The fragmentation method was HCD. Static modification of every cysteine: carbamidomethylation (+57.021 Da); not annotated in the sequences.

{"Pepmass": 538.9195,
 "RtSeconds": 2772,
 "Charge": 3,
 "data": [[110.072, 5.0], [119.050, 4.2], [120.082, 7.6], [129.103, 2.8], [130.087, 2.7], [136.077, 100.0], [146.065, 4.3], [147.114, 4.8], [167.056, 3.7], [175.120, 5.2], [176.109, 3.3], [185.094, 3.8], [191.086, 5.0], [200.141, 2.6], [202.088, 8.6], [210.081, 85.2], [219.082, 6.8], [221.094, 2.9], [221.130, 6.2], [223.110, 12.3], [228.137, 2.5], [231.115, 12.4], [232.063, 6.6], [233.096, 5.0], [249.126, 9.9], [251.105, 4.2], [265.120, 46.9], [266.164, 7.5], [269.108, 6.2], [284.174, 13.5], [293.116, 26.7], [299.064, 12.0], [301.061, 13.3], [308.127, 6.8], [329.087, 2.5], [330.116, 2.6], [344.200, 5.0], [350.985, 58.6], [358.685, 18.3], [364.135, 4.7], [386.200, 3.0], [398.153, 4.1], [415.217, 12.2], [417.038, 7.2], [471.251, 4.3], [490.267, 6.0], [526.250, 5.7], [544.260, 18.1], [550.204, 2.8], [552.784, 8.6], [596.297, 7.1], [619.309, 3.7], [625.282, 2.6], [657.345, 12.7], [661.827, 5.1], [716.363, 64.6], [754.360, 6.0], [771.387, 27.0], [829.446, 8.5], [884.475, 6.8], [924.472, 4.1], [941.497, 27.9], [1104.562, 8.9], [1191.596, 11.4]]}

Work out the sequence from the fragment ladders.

Converting the precursor at m/z 538.9195 (3+) to neutral mass gives 1613.737 Da.

From a start of water plus a proton (19.018), the y ions read from the C-terminal end:
y1 147.114: +128.096 = K
y2 284.174: +137.060 = H
y3 415.217: +131.043 = M
y4 544.260: +129.043 = E
y5 657.345: +113.085 = L/I
y6 771.387: +114.042 = N
y7 884.475: +113.088 = L/I
y8 941.497: +57.022 = G
y9 1104.562: +163.065 = Y
y10 1191.596: +87.034 = S
Between the last y ion and the whole peptide (MH+): 423.15 = an unresolved gap

The steps fix {423.15}SYGLNLEMHK, where a mass stands for residues that they leave open. Any L could be I.

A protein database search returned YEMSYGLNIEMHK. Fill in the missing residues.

Gap 423.15 -> YEM (423.146)
The peptide's calculated mass is 1613.722 Da.

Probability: 99%
Fragment ions:
136.08	Imm-Y
265.12	a2
941.50	y8
771.39	y6
293.12	b2
544.26	y4
284.17	y2
657.35	y5
223.11	int(SY-CO)
415.22	y3
1191.60	y10
1104.56	y9
552.78	y9 2+
266.16	y2-H2O
596.30	y10 2+
884.48	y7
219.08	int(MS)
308.13	int(SYG)
269.11	int(MH)
754.36	y6-NH3
526.25	y4-H2O
661.83	y11 2+
110.07	Imm-H
191.09	int(MS-CO)
233.10	int(SY-H2O)
147.11	y1
471.25	y8 2+
251.11	int(SY)
924.47	y8-NH3
398.15	int(EMH)
386.20	y6 2+
221.09	int(YG)
129.10	y1-H2O
130.09	y1-NH3
200.14	int(LN-CO)
228.14	int(LN)
Probable co-eluting peptide: FTIPESLDR, charge 2, m/z 539.29; its peaks: y1 175.12, b2 249.13, y4 490.27, y5 619.31, y6 716.36, y7 829.45